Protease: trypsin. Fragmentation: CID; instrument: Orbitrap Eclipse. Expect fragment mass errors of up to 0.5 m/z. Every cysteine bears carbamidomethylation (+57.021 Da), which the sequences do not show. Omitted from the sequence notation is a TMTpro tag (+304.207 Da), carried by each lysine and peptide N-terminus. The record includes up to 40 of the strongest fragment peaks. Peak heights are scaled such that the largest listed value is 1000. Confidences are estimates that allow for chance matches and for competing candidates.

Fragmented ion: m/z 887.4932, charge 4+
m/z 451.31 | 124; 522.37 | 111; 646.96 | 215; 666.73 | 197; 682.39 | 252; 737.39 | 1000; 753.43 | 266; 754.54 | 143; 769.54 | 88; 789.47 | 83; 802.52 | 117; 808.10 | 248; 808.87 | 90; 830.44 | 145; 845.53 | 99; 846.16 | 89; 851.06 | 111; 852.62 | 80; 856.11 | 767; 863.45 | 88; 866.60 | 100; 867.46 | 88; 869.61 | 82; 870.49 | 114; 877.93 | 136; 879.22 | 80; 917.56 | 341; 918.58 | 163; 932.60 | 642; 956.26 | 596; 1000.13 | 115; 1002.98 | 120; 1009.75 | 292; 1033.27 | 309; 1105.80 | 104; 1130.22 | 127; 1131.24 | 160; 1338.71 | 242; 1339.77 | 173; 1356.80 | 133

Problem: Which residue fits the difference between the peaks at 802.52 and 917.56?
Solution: Gap of 115.04 observed, consistent with residue mass 115.03 for aspartate (D).

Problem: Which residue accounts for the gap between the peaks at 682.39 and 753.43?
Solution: A difference of 71.04 is observed; it matches alanine (A), residue mass 71.04.

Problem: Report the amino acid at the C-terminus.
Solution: Lysine (K).

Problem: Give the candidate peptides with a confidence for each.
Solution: IVLGDDPEVQHGKPDPDIFLACAK
Estimated probability: 99%
Alternative assignments: none

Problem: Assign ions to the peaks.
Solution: 451.31 y1 | 522.37 y2 | 682.39 y3 | 753.43 y4 | 866.60 y5 | 1338.71 y9 | 802.52 b5 | 917.56 b6 | 666.73 b13^3 | 737.39 b15^3 | 808.10 b17^3 | 932.60 b20^3 | 956.26 b21^3 | 1033.27 b23^3 | 769.54 b16^3 or y15^3 | 845.53 b18^3 or y17^3 | 918.58 b6+i | 1339.77 y9+i

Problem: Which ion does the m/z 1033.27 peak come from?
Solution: The identity of the m/z 1033.27 peak is b23^3: the first 23 residues (IVLGDDPEVQHGKPDPDIFLACA), charge 3+.

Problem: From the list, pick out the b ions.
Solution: b5, b6, b13, b15, b17, b20, b21 and b23.

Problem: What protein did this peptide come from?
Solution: Pseudouridine-5'-phosphatase (PUDP, Q08623), residues 137 to 160.

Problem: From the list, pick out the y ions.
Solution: y1, y2, y3, y4, y5 and y9.